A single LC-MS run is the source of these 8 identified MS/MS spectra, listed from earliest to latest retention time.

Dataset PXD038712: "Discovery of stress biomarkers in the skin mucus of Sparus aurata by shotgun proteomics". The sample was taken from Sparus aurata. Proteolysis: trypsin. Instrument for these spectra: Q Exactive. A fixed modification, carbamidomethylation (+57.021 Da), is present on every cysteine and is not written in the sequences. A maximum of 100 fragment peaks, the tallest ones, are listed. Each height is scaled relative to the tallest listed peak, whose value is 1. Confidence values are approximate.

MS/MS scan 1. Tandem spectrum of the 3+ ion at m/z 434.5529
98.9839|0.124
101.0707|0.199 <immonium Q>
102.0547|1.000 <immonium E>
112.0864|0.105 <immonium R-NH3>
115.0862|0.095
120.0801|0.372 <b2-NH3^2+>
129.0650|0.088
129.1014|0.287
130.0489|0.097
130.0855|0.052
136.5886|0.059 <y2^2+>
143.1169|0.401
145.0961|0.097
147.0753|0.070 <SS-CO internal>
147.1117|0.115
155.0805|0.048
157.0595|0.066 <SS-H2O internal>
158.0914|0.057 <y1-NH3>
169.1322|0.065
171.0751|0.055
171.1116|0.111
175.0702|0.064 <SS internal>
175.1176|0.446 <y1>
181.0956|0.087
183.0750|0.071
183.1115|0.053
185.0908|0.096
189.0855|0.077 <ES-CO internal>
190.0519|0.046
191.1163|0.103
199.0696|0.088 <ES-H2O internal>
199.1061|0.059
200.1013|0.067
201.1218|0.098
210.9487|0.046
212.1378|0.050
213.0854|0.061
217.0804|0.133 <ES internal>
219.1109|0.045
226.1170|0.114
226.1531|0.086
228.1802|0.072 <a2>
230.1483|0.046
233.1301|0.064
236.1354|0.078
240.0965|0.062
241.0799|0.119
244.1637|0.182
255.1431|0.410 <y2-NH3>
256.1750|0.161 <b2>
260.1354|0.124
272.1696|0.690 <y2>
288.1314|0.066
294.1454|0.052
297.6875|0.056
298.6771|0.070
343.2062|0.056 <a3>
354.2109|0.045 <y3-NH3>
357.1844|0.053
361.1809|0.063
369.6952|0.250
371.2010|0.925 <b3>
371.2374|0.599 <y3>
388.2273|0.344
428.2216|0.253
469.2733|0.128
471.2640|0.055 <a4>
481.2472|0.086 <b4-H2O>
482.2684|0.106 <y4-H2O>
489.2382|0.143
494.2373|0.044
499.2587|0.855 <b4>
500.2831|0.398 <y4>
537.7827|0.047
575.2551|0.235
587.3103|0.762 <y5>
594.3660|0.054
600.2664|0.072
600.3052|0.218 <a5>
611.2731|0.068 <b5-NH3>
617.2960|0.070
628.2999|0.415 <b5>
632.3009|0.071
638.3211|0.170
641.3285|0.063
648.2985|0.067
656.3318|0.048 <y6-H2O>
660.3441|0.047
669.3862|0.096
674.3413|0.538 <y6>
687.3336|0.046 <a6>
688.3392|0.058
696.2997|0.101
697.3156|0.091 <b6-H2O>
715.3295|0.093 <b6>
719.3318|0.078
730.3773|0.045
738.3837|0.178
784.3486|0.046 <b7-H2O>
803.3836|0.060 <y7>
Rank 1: RVDQESSEVPR - very strong, 99%

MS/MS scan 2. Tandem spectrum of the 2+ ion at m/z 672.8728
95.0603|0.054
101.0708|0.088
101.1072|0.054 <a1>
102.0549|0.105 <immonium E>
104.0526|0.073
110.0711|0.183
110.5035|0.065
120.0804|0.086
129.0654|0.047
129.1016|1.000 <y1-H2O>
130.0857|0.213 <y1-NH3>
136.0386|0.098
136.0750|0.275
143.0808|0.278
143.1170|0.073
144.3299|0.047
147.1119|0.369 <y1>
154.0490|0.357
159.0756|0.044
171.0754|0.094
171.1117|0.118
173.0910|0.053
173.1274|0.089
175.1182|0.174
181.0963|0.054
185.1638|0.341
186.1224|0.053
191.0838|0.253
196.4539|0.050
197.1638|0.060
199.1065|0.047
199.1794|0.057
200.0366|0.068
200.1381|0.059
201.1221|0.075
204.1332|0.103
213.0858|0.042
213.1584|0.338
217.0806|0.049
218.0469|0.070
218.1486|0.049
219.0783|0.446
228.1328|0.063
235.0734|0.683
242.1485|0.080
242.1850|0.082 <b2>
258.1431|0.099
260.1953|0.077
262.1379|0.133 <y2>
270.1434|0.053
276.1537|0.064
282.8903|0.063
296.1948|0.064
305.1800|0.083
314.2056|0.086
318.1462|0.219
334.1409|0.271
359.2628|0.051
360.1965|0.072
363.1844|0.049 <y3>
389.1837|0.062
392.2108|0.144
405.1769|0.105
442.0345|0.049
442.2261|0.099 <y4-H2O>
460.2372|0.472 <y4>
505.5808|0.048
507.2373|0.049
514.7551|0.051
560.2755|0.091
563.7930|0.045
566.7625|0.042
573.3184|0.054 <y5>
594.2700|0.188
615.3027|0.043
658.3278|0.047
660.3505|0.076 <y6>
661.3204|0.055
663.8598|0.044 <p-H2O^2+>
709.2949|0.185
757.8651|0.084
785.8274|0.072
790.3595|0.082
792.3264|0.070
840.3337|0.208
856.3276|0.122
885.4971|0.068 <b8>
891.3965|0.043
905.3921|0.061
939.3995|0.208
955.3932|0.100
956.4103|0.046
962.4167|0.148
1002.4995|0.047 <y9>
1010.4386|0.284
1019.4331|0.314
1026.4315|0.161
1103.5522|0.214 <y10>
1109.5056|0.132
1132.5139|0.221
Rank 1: KITENVSLPTDK - strong, 90%
Probably co-isolated: SM[Oxidation]VAVMDSDSTGK [z=2] - y2 204.1332, b2 235.0734, y3 305.1800, b3 334.1409, y4 392.2108, b4 405.1769, y5 507.2373, y6 594.2700, y7 709.2949, y8 840.3337, y9 939.3995, y10 1010.4386, y11 1109.5056

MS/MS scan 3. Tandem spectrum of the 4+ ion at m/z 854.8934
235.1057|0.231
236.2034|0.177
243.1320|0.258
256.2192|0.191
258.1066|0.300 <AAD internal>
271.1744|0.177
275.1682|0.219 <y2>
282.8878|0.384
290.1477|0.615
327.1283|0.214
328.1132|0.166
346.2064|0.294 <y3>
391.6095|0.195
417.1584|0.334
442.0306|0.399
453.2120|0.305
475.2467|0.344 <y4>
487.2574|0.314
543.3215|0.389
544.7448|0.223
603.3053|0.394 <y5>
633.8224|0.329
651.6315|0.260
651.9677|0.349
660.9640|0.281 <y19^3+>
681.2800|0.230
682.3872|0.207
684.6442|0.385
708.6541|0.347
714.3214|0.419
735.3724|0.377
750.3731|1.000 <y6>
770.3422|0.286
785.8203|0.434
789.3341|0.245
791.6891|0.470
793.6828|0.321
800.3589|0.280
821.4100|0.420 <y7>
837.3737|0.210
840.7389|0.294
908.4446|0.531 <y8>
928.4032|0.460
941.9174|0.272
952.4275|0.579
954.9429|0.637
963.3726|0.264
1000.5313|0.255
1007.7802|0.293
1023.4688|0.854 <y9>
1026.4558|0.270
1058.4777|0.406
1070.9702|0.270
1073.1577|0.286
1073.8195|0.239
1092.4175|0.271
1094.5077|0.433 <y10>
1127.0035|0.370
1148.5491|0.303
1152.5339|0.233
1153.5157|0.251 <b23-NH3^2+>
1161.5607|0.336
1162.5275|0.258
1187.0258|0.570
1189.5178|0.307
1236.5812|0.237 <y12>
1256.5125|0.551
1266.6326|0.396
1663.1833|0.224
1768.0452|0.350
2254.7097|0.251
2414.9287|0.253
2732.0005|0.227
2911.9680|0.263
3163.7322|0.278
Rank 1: [Acetyl]-ASPVSDTGASHQQQHHPASSQAAADSAFQEAQK - strong, 90%

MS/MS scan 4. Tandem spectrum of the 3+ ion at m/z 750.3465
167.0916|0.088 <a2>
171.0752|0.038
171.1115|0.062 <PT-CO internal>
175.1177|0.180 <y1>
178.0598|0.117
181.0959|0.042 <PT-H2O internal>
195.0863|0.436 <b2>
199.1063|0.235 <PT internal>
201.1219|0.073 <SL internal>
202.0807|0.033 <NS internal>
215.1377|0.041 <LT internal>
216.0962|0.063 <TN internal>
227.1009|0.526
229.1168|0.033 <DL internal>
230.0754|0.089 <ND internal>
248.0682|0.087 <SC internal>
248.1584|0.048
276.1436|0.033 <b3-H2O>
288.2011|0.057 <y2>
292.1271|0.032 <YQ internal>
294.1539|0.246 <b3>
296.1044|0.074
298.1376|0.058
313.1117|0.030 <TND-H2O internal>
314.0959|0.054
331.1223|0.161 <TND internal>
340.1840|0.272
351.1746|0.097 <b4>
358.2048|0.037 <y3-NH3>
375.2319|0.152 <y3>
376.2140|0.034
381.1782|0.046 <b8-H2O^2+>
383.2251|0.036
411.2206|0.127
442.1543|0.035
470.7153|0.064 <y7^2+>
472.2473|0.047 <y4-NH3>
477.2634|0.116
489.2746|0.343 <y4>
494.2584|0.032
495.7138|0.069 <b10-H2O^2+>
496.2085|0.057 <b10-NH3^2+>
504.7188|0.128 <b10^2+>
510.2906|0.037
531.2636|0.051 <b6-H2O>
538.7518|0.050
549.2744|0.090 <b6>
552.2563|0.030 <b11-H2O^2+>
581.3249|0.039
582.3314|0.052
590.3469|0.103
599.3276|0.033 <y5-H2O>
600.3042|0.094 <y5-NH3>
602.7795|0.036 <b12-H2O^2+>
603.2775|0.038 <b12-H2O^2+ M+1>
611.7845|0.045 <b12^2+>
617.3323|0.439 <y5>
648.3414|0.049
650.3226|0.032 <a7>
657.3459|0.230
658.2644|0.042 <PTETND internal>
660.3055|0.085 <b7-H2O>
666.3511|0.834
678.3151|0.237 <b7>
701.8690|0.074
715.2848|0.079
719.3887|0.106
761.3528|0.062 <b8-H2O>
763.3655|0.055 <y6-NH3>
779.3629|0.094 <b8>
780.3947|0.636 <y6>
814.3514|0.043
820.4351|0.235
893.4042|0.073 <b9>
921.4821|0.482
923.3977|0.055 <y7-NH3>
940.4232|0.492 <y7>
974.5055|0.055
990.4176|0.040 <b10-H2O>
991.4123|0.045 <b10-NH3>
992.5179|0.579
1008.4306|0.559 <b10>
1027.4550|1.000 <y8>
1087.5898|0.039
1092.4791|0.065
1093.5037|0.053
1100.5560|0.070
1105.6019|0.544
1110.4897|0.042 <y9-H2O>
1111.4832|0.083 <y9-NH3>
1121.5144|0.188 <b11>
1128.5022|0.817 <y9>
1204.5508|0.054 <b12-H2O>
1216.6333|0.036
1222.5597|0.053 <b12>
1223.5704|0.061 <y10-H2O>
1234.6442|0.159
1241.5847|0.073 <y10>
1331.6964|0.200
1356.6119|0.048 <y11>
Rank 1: GHVGPTETNDLTSCYQNSLR - very strong, 99%

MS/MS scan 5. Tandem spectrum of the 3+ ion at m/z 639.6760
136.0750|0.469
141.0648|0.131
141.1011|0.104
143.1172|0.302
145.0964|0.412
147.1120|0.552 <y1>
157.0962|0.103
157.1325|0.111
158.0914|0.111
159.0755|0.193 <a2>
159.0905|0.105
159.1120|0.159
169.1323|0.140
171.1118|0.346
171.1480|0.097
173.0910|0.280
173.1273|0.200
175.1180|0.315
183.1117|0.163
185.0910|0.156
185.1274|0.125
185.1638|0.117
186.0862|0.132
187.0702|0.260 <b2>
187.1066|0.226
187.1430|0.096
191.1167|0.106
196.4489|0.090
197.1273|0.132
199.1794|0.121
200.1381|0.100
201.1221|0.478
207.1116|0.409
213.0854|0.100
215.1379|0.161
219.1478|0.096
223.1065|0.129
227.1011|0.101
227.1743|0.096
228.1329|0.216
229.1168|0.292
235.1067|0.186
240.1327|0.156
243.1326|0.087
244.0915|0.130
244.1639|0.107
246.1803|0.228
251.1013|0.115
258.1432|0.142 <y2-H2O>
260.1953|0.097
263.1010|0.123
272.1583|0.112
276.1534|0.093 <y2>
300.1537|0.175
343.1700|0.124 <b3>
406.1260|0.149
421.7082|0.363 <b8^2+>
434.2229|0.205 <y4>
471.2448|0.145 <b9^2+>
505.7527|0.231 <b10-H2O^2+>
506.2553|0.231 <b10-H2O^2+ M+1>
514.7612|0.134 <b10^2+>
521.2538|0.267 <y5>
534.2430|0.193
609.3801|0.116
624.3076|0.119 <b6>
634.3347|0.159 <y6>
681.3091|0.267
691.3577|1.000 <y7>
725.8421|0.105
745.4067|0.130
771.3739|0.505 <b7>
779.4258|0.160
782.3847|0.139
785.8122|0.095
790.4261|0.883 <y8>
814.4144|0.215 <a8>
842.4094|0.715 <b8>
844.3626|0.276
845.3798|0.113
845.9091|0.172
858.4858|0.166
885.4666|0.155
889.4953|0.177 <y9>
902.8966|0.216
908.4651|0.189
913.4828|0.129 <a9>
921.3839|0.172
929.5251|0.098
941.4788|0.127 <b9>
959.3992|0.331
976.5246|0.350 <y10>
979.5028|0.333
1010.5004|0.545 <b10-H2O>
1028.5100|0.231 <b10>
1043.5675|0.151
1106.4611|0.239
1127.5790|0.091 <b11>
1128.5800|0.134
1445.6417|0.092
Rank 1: DARPPSFAVSVVGLSGTEK - very strong, 99%

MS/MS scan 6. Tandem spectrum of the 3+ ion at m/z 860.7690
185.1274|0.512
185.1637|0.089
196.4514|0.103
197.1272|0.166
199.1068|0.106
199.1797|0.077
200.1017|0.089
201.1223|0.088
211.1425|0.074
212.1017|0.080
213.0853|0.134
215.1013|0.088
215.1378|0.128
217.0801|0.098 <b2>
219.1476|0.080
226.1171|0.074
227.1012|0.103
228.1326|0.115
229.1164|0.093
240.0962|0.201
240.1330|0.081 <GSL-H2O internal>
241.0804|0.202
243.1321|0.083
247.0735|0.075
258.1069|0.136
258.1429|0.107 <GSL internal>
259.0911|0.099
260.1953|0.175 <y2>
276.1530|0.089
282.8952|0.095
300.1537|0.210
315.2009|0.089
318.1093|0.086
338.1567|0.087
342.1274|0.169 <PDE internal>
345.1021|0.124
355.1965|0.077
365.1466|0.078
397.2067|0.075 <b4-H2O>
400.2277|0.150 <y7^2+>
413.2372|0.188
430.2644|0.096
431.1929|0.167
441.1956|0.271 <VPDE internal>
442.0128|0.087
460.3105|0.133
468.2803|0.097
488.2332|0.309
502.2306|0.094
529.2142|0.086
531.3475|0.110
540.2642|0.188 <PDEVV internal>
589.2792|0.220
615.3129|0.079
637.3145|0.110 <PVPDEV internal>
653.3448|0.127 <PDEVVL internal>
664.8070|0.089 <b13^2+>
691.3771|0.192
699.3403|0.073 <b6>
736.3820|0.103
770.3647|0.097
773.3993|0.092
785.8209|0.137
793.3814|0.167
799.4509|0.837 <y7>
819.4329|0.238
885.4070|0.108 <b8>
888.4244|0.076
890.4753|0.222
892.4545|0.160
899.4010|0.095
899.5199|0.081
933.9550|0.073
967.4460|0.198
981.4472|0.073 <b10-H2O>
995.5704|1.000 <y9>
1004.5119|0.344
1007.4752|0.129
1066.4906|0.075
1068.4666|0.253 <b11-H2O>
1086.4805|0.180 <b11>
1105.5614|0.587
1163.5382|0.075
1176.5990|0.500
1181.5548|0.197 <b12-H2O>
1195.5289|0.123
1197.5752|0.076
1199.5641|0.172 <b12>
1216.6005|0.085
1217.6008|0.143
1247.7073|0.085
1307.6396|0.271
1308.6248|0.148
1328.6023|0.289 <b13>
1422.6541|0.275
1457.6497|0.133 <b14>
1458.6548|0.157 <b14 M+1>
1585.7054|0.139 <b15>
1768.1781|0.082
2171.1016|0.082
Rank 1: ESVVFHADGGSLEEQPVPDEVVLK - strong, 90%

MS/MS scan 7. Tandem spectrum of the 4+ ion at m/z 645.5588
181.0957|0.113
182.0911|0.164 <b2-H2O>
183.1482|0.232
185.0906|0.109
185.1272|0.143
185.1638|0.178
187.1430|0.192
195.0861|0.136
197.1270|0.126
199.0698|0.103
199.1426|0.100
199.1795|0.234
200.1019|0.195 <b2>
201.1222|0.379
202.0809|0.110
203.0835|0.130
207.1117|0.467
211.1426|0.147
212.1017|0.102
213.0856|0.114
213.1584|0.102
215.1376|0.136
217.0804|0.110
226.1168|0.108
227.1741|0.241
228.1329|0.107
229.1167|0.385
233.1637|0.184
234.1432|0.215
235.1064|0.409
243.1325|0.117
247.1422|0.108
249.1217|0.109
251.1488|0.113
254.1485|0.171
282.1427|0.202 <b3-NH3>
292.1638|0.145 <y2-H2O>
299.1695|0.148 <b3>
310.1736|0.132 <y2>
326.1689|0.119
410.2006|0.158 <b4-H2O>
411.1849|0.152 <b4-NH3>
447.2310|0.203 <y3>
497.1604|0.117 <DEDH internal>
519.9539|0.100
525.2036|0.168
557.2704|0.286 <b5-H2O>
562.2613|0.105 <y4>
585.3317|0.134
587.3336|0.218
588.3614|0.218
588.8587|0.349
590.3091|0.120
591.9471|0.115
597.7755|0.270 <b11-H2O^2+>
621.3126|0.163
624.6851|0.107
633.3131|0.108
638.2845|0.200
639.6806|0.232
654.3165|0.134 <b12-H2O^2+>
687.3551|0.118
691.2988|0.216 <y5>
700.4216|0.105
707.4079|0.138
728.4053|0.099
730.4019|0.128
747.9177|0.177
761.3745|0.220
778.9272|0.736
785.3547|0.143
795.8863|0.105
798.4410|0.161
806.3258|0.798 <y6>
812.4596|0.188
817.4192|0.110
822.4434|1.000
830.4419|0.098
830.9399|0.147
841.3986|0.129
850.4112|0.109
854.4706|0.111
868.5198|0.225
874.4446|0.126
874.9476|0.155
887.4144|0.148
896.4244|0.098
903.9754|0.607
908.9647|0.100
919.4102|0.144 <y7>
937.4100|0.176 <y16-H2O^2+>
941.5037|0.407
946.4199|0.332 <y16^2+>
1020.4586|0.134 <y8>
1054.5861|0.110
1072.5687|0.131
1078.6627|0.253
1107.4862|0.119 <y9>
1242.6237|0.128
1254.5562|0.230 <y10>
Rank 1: QAVEFLSNEGHIFSTIDEDHYK - very strong, 99%

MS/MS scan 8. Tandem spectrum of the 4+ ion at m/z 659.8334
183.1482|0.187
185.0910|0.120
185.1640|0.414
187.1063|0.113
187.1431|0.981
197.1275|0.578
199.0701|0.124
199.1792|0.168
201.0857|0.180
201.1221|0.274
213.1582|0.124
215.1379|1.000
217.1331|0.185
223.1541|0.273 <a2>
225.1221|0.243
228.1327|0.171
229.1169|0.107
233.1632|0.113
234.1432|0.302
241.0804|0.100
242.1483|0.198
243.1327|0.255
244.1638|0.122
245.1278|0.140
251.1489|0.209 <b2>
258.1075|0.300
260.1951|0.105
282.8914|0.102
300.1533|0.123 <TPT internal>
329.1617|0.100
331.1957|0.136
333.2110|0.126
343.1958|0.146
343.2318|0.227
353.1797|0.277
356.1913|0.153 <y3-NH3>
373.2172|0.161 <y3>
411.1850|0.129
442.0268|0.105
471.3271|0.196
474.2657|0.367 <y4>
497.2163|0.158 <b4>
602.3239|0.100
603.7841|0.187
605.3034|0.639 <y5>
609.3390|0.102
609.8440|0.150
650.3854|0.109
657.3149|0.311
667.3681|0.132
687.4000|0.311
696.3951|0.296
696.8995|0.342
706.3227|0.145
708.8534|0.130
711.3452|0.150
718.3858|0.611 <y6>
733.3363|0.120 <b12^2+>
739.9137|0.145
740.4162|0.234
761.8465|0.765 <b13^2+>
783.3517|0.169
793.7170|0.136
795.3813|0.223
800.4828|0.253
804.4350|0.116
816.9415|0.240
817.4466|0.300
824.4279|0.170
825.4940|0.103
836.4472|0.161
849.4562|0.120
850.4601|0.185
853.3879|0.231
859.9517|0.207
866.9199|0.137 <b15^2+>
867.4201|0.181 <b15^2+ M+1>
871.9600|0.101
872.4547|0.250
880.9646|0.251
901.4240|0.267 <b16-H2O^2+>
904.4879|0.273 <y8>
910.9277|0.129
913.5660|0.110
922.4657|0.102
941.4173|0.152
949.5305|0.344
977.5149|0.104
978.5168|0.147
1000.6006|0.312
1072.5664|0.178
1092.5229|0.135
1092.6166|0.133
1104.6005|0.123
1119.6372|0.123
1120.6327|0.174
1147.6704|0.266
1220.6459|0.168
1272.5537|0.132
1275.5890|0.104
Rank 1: HIMDQRPLEESEGPISVIMTPTR - strong, 90%